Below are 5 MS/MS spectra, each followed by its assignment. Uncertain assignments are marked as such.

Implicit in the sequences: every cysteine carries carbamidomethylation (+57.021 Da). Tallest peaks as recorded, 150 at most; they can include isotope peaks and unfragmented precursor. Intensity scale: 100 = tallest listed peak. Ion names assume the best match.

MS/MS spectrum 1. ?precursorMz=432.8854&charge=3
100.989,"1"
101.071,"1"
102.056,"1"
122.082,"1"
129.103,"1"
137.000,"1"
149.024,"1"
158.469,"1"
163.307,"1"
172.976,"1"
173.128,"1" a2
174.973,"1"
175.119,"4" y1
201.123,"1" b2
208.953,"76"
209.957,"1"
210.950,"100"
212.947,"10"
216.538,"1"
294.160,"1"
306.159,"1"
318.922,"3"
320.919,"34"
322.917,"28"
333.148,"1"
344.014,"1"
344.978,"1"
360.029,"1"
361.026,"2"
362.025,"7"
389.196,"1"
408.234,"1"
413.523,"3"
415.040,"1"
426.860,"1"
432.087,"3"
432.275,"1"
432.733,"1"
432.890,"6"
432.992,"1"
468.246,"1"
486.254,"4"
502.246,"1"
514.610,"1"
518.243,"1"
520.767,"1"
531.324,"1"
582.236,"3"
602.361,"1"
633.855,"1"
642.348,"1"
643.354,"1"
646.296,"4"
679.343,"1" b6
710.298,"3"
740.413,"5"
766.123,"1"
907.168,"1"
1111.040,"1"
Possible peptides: {"SLLSYDGLDASR": "tentative"}

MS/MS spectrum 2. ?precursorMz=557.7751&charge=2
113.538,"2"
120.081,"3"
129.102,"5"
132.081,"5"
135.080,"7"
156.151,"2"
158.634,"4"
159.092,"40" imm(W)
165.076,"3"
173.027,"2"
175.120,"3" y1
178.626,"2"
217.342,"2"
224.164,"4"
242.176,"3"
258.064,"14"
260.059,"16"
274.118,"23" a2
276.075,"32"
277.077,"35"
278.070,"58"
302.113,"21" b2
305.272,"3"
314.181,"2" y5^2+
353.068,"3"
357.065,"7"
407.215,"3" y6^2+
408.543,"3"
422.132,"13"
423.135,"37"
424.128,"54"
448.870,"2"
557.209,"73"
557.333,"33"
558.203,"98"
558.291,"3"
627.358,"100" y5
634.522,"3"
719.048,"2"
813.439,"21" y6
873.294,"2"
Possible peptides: {"DWWPNQLR": "good"}
Formula: C52H71N15O13
Intensity explained: 28%

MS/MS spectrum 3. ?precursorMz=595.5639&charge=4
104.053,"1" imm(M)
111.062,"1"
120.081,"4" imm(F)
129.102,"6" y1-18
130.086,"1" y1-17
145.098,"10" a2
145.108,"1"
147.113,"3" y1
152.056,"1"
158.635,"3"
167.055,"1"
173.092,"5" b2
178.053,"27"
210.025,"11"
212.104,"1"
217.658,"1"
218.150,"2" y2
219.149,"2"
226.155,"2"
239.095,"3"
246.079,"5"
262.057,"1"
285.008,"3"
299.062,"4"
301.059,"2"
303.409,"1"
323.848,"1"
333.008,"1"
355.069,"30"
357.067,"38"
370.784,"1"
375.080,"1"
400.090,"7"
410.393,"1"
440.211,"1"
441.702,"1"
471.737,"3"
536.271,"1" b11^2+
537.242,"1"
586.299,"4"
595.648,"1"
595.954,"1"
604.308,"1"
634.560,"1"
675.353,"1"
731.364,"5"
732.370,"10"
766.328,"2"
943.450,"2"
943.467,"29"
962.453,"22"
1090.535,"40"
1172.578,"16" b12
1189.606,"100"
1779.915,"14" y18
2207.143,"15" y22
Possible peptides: {"TAMAPKPATTTTVTRGGFGESVAK": "good"}
Formula: C102H171N29O34S
Intensity explained: 17%

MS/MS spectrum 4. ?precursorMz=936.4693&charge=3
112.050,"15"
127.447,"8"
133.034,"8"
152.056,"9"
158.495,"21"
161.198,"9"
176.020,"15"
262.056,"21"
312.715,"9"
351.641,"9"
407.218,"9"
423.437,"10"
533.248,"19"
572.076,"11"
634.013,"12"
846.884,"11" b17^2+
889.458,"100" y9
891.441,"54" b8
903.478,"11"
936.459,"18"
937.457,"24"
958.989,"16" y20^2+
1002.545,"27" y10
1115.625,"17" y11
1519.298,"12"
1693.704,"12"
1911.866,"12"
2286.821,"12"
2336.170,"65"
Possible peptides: {"GKFMQEAVPEGTGAM(ox)AAIIGLDDASIAK": "tentative"}

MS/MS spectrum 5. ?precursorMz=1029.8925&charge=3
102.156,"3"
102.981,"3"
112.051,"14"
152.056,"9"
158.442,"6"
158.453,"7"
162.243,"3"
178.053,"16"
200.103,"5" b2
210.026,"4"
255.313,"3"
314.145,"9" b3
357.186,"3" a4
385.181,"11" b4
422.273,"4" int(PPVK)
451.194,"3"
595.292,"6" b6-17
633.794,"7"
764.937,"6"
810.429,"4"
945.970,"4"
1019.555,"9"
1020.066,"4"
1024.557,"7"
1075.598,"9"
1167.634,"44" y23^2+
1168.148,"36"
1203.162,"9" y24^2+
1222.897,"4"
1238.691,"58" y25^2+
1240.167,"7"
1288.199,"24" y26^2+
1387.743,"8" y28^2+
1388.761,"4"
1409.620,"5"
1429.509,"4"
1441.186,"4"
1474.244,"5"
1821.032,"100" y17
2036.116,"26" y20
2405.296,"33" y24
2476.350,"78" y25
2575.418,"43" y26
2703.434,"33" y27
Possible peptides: {"AQNAQVAAGQLGGTPPVKGQQLNASIIAQTR": "good"}
Formula: C131H223N43O43
Intensity explained: 72%

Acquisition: Sample origin: Escherichia coli. The study asks which proteins localize E. coli mRNAs to the cell poles. Polar transcripts tagged with MS2 binding sites, or an untagged binding-site control, were expressed in a minicell-producing strain. Proteins bound to MS2-GFP were pulled down from purified minicells with anti-GFP and identified by LC-MS/MS. Minicells purified and lysed; anti-GFP pull-down of MS2-GFP-bound mRNA-protein complexes; on-bead trypsin digestion, C18 stage tips; nano-UPLC (Easy-nLC1000) 240-min gradient on Q Exactive Plus, HCD; MaxQuant/Perseus analysis. The sample was digested using trypsin. Tandem mass spectra were obtained on Q Exactive Plus. Fragment m/z values are singly charged equivalents where a charge could be assigned, and as recorded otherwise.